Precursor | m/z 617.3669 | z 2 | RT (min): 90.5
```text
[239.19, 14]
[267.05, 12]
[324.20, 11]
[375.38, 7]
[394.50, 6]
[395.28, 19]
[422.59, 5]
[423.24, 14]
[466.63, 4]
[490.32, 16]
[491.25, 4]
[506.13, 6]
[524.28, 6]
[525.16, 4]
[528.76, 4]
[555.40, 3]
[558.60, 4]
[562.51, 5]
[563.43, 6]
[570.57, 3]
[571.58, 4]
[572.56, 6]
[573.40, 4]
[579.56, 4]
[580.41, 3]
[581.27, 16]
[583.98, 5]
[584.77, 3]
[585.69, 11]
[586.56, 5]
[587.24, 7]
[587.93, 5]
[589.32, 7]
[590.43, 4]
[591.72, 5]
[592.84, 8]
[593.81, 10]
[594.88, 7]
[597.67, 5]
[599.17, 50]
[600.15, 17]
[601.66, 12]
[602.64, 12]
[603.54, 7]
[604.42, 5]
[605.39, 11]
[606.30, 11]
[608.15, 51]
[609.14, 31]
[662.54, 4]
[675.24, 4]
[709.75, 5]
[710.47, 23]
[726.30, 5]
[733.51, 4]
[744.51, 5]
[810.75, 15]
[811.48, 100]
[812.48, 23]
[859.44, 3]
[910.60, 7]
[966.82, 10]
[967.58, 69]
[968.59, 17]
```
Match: not identified
Precursor neutral mass: 1232.719 Da

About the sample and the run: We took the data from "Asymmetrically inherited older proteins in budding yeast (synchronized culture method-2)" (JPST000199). Source organism: Saccharomyces cerevisiae. Digestion: trypsin. Acquired on LTQ Orbitrap. Fragment tolerance: 0.5 m/z.